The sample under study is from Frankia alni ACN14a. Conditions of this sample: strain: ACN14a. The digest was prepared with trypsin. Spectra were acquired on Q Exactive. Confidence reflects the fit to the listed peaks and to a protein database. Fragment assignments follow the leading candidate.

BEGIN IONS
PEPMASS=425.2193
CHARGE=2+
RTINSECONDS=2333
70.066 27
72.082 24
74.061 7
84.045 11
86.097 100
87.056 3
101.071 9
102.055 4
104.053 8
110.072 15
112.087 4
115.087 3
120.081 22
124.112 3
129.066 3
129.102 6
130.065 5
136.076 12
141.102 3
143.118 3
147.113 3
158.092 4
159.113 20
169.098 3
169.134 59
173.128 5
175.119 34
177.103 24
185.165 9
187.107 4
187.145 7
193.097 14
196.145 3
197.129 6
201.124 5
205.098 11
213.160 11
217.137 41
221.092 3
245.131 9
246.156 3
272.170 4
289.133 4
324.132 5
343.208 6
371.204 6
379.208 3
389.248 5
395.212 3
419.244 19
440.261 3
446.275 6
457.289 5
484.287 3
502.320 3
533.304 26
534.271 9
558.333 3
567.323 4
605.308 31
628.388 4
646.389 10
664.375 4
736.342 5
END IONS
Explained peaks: 86.097 is immonium L/I | 217.137 is a2+ | 175.119 is y1+ | 605.308 is y5+ | 419.244 is y3+ | 534.271 is y4+ | 245.131 is b2+ | 104.053 is immonium M | 736.342 is y6+ | 112.087 is immonium R-NH3 | 158.092 is y1-NH3+ | 289.133 is y2-NH3+
Call: LMADIMR
Reliability: 0.99
Modifications: none
Elemental formula: C35H64N10O10S2
Calculated mass: 848.4248 Da
Explained intensity: 37%
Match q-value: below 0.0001
Protein match: Succinate--CoA ligase [ADP-forming] subunit alpha (sucD, Q0RRJ9)
Residues: 282-288
Species: Frankia alni
Precursor neutral mass: 848.424 Da
Order taken from the database: I5-M6
Likely co-fragmented peptide: GFLSGTIR/2 at m/z 425.74, with 205.098 is b2+ | 389.248 is y3+ | 446.275 is y4+ | 533.304 is y5+ | 646.389 is y6+